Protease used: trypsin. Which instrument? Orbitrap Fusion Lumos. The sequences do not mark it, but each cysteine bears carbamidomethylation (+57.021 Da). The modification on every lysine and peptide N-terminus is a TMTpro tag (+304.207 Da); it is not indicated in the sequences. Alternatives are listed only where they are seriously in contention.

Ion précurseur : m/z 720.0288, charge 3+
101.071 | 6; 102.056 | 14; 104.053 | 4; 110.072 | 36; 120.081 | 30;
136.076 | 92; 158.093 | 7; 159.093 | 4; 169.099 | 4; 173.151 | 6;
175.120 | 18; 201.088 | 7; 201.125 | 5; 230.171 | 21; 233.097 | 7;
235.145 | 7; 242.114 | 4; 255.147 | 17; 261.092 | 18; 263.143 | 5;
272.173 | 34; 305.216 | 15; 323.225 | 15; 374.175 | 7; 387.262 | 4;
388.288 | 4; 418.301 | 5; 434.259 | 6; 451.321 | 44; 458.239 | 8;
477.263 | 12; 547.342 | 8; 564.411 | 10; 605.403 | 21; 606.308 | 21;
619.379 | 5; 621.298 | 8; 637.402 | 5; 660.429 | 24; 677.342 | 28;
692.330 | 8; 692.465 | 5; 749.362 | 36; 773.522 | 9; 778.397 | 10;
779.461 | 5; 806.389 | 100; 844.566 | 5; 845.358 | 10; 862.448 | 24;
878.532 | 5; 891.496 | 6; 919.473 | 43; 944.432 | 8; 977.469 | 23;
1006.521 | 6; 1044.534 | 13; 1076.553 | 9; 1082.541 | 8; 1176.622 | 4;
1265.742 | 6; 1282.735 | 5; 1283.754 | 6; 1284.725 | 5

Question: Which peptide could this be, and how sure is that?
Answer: GDEAELYVDIGAYGEPR
Est. probability: 99%
Alternatives: n/a

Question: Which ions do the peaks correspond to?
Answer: 102.056 (imm. E), 136.076 (imm. Y), 158.093 (y1-NH3), 175.120 (y1), 201.088 (EA internal), 255.147 (y2-NH3), 272.173 (y2), 305.216 (intact tag), 458.239 (y4), 477.263 (b2), 606.308 (b3), 621.298 (y5), 677.342 (b4), 692.330 (y6), 749.362 (y7), 778.397 (a5), 806.389 (b5), 862.448 (y8), 919.473 (b6), 977.469 (y9), 1076.553 (y10), 1082.541 (b7)

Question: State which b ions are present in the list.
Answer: b2, b3, b4, b5, b6 and b7.